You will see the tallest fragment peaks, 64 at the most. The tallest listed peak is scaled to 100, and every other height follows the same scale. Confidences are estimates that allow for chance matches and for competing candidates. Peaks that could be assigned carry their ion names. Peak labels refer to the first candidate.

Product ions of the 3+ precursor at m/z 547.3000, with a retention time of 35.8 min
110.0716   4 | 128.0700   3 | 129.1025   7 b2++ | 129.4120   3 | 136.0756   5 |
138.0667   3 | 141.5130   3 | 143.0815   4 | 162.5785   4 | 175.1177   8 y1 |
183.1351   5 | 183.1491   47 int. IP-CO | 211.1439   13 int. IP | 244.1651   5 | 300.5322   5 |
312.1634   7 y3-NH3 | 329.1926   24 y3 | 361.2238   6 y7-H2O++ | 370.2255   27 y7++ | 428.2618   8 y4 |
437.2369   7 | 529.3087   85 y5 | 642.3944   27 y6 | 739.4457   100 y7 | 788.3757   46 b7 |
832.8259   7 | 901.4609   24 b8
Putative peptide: KKEEDSAIPITVPGR (90%)
Modified residues: none; Calculated monoisotopic mass: 1638.8941 Da; Bond coverage: 8 of 14; Source protein: AT-rich interactive domain-containing protein 3A (ARID3A, Q99856); Residues: 398-412; Taxon: Homo sapiens; Order not shown by the fragments: E3-A7, P13-G14

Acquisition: Taxon: Homo sapiens. Peptide fragmentation: HCD.